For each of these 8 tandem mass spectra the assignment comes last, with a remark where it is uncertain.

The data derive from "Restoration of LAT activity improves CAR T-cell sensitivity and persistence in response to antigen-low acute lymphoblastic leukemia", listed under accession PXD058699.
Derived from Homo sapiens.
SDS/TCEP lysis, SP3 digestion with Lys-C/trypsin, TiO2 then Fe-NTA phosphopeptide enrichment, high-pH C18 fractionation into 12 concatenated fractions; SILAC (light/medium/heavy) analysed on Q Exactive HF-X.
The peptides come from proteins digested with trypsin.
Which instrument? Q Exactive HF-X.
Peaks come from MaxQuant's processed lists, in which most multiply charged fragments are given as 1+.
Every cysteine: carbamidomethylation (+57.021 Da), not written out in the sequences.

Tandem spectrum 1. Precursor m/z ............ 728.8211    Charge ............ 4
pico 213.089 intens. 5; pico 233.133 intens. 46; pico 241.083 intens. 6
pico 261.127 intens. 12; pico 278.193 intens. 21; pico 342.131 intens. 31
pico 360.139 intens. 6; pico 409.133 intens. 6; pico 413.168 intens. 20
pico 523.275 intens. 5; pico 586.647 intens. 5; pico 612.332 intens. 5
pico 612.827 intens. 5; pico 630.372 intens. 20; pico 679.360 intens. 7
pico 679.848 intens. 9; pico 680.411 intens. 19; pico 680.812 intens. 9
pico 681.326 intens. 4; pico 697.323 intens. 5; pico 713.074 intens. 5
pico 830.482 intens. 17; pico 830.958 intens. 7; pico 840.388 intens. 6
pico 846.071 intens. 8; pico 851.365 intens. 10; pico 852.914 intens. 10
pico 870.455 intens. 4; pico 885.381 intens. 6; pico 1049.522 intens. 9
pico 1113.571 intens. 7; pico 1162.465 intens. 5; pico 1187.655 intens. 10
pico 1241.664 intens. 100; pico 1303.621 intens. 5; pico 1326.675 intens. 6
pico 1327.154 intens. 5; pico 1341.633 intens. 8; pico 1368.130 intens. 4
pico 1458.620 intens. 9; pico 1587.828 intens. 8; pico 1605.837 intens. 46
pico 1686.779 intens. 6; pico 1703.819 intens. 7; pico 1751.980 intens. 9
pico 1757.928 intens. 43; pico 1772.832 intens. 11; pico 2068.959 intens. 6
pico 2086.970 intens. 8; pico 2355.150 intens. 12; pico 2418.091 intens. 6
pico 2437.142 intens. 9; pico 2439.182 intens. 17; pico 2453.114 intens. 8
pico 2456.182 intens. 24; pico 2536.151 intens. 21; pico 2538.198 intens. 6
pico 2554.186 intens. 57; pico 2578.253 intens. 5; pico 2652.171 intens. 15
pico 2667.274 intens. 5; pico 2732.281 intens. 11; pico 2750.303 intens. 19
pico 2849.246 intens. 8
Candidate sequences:
* M(+15.99)ITNSLNHDS(+79.97)PPST(+79.97)PPRRPDTSTSK (0.40)
* M(+15.99)ITNSLNHDS(+79.97)PPS(+79.97)TPPRRPDTSTSK (0.20)
* M(+15.99)ITNS(+79.97)LNHDSPPST(+79.97)PPRRPDTSTSK (0.05)
* M(+15.99)IT(+79.97)NSLNHDSPPST(+79.97)PPRRPDTSTSK (0.05)
Fragment assignments, assuming the first:
1241.664: y(11)
2554.186: y(23)-H3PO4
233.133: a(2)
1605.837: y(15)-H3PO4
2652.171: y(23)
261.127: b(2)
1772.832: y(16)-H3PO4
2453.114: y(22)-H3PO4
1703.819: y(15)
1686.779: y(15)-NH3
612.827: y(11)-NH3^2
612.332: y(11)-H2O^2
2667.274: y(24)-H3PO4
523.275: y(5)

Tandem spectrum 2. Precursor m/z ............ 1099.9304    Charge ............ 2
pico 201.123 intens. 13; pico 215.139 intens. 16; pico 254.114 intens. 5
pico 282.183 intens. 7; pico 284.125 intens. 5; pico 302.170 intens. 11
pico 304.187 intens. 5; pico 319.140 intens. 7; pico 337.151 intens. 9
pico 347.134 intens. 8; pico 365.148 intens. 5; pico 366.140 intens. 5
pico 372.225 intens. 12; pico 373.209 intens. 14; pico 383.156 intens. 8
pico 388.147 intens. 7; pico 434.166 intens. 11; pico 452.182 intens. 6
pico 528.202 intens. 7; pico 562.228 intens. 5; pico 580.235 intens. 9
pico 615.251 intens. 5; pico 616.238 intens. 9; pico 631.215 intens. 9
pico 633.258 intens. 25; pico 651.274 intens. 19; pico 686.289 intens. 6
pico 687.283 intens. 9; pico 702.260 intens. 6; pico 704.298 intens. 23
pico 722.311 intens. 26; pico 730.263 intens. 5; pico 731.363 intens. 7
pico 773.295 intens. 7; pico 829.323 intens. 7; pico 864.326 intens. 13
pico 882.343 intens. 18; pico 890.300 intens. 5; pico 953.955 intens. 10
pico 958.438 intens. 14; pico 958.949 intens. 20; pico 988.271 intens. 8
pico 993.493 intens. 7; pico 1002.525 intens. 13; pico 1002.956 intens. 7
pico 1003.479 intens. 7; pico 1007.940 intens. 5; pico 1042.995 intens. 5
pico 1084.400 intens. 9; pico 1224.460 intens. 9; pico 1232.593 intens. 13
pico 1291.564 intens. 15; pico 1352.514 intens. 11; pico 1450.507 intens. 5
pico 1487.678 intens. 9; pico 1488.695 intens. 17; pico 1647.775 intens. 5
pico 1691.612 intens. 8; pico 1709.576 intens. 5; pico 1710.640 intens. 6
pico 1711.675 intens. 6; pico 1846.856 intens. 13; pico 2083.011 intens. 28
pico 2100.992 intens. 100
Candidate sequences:
* GGSYSQAACSDS(+79.97)AQGSDVSLTA (0.40)
* GGSYSQAACSDSAQGSDVS(+79.97)LTA (0.40)
* GGSYSQAACSDSAQGS(+79.97)DVSLTA (0.20)
Fragment assignments, assuming the first:
722.311: b(8)
633.258: b(7)-H2O
704.298: b(8)-H2O
651.274: b(7)
882.343: b(9)
373.209: y(4)-H2O
864.326: b(9)-H2O
434.166: b(5)-H2O
1352.514: b(14)-H3PO4
302.170: int SLT
337.151: a(4)
1224.460: b(13)-H3PO4
580.235: b(6)
1084.400: b(11)
347.134: b(4)-H2O
388.147: int QGSD
731.363: y(8)-H2O
452.182: b(5)
304.187: y(3)
562.228: b(6)-H2O
1450.507: b(14)
1709.576: b(17)
365.148: b(4)

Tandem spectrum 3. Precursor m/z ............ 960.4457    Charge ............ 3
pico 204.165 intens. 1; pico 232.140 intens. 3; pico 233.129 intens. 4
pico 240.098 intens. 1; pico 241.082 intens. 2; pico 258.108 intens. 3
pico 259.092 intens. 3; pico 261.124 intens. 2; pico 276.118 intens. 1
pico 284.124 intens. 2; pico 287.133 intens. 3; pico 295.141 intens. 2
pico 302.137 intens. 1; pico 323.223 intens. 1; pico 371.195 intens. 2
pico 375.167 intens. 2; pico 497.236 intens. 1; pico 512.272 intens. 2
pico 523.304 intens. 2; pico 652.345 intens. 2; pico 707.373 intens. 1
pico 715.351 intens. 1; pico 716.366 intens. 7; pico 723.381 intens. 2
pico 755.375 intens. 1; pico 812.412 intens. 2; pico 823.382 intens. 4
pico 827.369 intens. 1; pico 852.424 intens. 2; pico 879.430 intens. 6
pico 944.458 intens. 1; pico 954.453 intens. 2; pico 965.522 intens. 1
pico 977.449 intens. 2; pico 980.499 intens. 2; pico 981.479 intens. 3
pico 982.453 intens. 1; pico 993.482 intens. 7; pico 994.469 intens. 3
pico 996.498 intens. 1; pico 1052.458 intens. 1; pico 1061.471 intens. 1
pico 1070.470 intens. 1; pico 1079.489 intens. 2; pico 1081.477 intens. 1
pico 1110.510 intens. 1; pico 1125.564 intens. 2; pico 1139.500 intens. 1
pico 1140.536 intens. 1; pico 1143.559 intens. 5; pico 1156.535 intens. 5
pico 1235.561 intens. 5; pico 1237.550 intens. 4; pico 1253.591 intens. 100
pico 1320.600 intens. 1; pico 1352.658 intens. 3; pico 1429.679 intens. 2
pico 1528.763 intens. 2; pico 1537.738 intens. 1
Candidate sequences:
* TSSISGPLS(+79.97)PAYTGQVPYNYNQLEGR (0.65)
* TSSIS(+79.97)GPLSPAYTGQVPYNYNQLEGR (0.20)
Fragment assignments, assuming the first:
1253.591: y(10)
993.482: y(8)
716.366: y(6)
879.430: y(7)
1156.535: y(9)
1143.559: b(12)-H3PO4
233.129: int PY-CO
1237.550: y(22)-NH3^2
1352.658: y(11)
232.140: y(2)
287.133: int TGQ
258.108: b(3)-H2O
1528.763: b(16)-H3PO4
261.124: int PY
371.195: b(4)-H2O
980.499: b(11)-H3PO4
375.167: int PYN
812.412: b(9)-H3PO4
1139.500: y(9)-NH3
276.118: b(3)
497.236: y(8)^2
1537.738: y(13)

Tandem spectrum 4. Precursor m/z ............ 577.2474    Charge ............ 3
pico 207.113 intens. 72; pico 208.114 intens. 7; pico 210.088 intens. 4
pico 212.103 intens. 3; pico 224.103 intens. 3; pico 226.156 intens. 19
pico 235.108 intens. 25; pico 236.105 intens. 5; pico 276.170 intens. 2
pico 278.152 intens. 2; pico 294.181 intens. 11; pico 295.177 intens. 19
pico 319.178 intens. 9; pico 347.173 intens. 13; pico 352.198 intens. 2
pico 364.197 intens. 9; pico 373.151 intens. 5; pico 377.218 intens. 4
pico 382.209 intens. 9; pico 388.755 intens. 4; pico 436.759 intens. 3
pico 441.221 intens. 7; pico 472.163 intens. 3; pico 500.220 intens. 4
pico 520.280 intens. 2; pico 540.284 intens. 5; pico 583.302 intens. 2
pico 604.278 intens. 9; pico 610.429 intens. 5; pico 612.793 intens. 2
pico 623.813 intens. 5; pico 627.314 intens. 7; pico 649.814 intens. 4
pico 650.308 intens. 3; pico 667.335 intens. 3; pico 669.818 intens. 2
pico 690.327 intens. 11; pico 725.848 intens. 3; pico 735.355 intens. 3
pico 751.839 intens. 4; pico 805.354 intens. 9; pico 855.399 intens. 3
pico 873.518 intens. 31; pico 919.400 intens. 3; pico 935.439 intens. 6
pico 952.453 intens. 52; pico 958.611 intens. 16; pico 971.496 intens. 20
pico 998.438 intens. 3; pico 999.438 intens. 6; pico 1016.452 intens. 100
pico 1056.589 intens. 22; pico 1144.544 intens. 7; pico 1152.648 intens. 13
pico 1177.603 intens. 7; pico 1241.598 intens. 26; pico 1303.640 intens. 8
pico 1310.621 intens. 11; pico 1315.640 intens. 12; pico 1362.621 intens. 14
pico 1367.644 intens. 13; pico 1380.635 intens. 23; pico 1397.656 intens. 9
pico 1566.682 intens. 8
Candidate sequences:
* YASS(+79.97)PKPNNSYM(+15.99)FK (0.80)
* YAS(+79.97)SPKPNNSYM(+15.99)FK (0.20)
Fragment assignments, assuming the first:
1016.452: y(8)
207.113: a(2)
952.453: y(8)-CH4SO
1241.598: y(10)
235.108: b(2)
226.156: int PK
1310.621: y(11)-H3PO4
294.181: y(2)
805.354: y(6)
1397.656: y(12)-H3PO4
604.278: y(4)
1566.682: y(13)
208.114: a(2) 13C
441.221: y(3)
1177.603: y(10)-CH4SO
627.314: y(5)-CH4SO
1144.544: y(9)
540.284: y(4)-CH4SO
377.218: y(3)-CH4SO
500.220: y(8)-NH3^2
212.103: int PN
919.400: y(7)
998.438: y(8)-H2O
855.399: y(7)-CH4SO
276.170: y(2)-H2O
612.793: y(10)-NH3^2

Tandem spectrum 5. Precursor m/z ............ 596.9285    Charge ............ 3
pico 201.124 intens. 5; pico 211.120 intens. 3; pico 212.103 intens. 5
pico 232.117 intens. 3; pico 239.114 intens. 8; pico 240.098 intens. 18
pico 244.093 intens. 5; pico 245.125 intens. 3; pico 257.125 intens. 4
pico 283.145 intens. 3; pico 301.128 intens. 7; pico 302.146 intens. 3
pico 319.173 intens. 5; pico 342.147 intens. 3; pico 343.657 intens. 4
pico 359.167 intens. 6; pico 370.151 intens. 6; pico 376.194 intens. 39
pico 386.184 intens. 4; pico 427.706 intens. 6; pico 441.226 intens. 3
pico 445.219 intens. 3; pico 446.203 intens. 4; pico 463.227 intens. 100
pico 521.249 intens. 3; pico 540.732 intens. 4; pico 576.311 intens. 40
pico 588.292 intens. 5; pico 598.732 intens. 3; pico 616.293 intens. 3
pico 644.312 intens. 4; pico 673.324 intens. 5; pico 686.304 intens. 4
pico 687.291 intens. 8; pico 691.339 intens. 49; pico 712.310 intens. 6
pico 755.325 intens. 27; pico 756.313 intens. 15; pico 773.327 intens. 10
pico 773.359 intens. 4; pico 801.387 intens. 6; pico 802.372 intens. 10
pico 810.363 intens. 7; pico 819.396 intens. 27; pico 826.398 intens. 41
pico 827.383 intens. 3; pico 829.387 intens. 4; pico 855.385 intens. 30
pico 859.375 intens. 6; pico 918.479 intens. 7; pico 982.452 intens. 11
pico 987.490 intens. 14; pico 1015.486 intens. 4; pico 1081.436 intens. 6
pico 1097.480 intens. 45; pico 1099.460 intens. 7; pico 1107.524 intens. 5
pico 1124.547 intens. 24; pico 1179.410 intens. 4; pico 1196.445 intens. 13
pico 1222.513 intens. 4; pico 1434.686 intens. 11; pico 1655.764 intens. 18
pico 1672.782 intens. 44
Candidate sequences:
* QQFYHS(+79.97)VQDLSGGSR (0.99)
Explained intensity: 56% | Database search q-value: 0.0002 | Order not shown by the fragments: F3-Y4, H5-V7, G13-R15
Fragment assignments:
463.227: y(5)
691.339: y(7)
576.311: y(6)
376.194: y(4)
819.396: y(8)
1124.547: y(11)-H3PO4
240.098: b(2)-NH3
987.490: y(10)-H3PO4
1196.445: b(9)-NH3
1434.686: y(13)-H3PO4
802.372: y(8)-NH3
687.291: b(5)-NH3
239.114: b(2)-H2O
301.128: int YH
359.167: y(4)-NH3
801.387: y(8)-H2O
244.093: int QD
201.124: int LS
673.324: y(7)-H2O
319.173: y(3)
686.304: b(5)-H2O
446.203: y(5)-NH3
1222.513: y(11)
644.312: y(12)-H3PO4^2
386.184: b(3)-H2O
343.657: b(5)-H2O^2
257.125: b(2)
445.219: y(5)-H2O
302.146: y(3)-NH3
245.125: y(2)-NH3
232.117: y(5)^2

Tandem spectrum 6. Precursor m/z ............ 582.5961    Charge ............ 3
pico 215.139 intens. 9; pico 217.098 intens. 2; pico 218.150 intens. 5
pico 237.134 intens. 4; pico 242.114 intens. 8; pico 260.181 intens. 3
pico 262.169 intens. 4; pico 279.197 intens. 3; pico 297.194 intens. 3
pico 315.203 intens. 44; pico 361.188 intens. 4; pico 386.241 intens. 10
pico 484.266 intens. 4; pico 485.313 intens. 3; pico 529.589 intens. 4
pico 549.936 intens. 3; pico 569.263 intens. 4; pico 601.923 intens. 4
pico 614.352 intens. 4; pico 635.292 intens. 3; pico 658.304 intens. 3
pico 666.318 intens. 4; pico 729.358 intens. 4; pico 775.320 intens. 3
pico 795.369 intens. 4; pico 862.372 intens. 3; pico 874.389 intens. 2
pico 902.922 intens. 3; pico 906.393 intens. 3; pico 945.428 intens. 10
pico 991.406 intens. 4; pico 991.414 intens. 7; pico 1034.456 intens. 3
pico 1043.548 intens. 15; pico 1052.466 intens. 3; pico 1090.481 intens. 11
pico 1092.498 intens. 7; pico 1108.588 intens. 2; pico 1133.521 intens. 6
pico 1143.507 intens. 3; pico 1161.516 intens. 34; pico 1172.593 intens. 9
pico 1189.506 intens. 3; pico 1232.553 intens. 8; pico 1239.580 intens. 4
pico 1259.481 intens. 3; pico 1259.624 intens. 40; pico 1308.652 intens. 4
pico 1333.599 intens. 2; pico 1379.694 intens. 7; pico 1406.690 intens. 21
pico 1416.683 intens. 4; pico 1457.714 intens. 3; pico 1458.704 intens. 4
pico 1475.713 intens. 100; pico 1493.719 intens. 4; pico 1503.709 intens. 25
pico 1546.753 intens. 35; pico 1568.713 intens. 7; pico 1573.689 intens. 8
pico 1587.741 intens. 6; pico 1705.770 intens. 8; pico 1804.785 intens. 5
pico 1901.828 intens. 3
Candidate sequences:
* T(+79.97)ASFSESRADEVAPAK (0.75)
* TAS(+79.97)FSESRADEVAPAK (0.25)
Fragment assignments, assuming the first:
1475.713: y(14)-H2O
315.203: y(3)
1259.624: y(12)
1546.753: y(15)-H2O
1406.690: y(13)
1043.548: y(10)
386.241: y(4)
1172.593: y(11)
242.114: b(3)-H3PO4
218.150: y(2)
614.352: y(6)
1493.719: y(14)
485.313: y(5)
1034.456: b(10)-H3PO4
549.936: precursor-H3PO4^3
297.194: y(3)-H2O
1333.599: b(13)-H3PO4

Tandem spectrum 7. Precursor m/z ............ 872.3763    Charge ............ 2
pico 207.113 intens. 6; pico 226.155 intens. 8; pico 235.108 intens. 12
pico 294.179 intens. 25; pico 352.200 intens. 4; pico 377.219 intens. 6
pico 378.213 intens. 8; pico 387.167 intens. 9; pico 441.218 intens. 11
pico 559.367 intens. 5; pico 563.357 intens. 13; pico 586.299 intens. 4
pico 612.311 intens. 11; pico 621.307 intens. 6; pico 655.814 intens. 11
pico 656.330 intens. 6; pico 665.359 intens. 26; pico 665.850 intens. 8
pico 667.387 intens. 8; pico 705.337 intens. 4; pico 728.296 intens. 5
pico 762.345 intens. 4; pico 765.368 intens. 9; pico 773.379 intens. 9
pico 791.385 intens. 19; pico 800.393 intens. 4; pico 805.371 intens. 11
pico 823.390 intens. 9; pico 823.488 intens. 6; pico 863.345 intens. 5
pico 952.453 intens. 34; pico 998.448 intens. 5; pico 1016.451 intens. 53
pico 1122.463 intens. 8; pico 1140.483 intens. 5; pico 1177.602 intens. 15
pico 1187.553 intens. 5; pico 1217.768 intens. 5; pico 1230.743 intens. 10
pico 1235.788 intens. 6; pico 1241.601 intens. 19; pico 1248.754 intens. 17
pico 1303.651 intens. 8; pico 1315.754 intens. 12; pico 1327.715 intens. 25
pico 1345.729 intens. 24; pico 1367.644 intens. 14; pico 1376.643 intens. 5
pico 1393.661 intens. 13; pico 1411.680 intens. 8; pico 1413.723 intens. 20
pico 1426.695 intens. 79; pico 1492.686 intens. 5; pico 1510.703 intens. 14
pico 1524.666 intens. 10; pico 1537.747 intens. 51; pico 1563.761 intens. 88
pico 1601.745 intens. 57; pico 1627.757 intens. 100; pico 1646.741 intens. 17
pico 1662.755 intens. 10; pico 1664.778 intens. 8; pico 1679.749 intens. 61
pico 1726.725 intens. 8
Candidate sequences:
* YATS(+79.97)PKPNNSYM(+15.99)FK (0.98)
Explained intensity: 23% | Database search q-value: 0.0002 | Order not shown by the fragments: Y1-A2, T3-S4, P5-K6, P7-N8, N9-S10, F13-K14
Fragment assignments:
1016.451: y(8)
952.453: y(8)-CH4SO
294.179: y(2)
1241.601: y(10)
1177.602: y(10)-CH4SO
235.108: b(2)
441.218: y(3)
805.371: y(6)
655.814: y(11)-H3PO4^2
823.390: precursor-H3PO4^2
1122.463: b(10)-H2O
1411.680: y(12)-H3PO4
377.219: y(3)-CH4SO
621.307: y(10)^2
207.113: a(2)
998.448: y(8)-H2O
1140.483: b(10)
728.296: b(6)

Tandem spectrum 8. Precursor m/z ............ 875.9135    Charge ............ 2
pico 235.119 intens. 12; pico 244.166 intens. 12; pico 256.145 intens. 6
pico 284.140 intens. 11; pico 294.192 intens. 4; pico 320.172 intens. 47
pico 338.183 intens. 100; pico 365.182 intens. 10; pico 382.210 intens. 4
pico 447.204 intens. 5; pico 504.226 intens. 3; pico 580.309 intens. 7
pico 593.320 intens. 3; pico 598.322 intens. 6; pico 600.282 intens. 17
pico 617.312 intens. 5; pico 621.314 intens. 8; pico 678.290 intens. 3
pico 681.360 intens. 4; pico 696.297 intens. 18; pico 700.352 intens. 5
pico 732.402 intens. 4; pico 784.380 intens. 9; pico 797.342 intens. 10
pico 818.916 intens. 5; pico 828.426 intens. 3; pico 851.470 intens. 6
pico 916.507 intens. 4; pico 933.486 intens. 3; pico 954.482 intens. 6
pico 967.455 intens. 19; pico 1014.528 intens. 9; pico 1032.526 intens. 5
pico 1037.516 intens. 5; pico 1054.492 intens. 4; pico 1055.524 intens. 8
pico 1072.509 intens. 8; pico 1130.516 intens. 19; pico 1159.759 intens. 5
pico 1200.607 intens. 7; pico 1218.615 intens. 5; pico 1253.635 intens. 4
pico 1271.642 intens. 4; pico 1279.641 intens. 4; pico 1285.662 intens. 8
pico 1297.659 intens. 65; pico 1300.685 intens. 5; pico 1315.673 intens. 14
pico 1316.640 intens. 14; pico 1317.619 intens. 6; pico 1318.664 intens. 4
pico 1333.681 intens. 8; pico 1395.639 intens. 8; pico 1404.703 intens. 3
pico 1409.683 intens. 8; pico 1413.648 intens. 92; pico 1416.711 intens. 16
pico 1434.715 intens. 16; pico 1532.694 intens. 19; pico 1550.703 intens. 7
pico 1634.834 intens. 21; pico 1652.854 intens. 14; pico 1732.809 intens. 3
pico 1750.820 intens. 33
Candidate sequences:
* SLHPWYGITPTSS(+79.97)PK (0.75)
* SLHPWYGITPTS(+79.97)SPK (0.25)
Fragment assignments, assuming the first:
338.183: b(3)
1413.648: y(12)
320.172: b(3)-H2O
1750.820: precursor
967.455: y(9)
1130.516: y(10)
1532.694: y(13)-H2O
696.297: y(6)
1315.673: y(12)-H3PO4
235.119: int HP
244.166: y(2)
284.140: int PW
797.342: y(7)
784.380: b(6)
1409.683: b(13)-H3PO4
1395.639: y(12)-H2O
621.314: b(5)
1055.524: b(9)
1550.703: y(13)
954.482: b(8)
598.322: y(6)-H3PO4
256.145: int PW-CO
1218.615: y(11)-H3PO4
447.204: y(8)-NH3^2
1032.526: y(10)-H3PO4
1037.516: b(9)-H2O
617.312: int PWYGI
1253.635: b(11)
593.320: a(5)
678.290: y(6)-H2O
504.226: int PWYG